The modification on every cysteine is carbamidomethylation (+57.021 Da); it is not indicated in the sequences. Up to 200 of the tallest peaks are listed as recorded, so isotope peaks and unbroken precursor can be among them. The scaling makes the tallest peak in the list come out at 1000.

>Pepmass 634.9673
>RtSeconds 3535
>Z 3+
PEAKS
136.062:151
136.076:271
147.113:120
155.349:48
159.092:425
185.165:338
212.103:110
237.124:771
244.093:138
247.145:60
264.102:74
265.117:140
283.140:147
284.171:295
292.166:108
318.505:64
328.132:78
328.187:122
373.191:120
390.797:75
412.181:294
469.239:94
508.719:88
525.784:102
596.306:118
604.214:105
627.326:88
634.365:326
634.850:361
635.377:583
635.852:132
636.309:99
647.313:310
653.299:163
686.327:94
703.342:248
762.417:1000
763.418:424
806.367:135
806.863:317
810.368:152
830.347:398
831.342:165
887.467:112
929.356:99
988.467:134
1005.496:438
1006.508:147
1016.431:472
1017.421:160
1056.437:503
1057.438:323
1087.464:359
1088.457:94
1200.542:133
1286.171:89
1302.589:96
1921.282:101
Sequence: KYPNAELAWCQEEHK (99%)
Mods: only the fixed ones | Molecular formula: C84H123N23O26S | Explained intensity: 32% | Backbone bonds with an ion: 7 of 14 | Protein's organism: Mus musculus | Observed mass: 1901.880 Da
Peak assignments: immonium Y 136.076, y1 147.113, immonium W 159.092, int(PNA) 283.140, y2 284.171, b2 292.166, int(PNAE) 412.181, y7++ 508.719, int(PNAELA) 596.306, y5-NH3 653.299, b6 703.342, y13++ 806.367, b13++ 810.368, y6 830.347, b8 887.467, y7 1016.431, y8 1087.464, y9 1200.542

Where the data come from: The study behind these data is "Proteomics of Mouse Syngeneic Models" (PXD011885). Sample species: Mus musculus. Ten commonly used mouse syngeneic tumor models were characterised by proteomics, alongside genomics and transcriptomics, to compare them with human tumors for immuno-oncology model selection. Cells grown in vitro and tumors grown in immunocompetent strain-matched mice were split into membrane-enriched and soluble fractions. These runs are membrane fractions, one per model. Recorded for this sample: strain: EMT6; tumor type: breast cancer; extract: membrane-enriched fraction. Protein digestion was performed with trypsin. Recorded with HCD fragmentation (instrument: Q Exactive).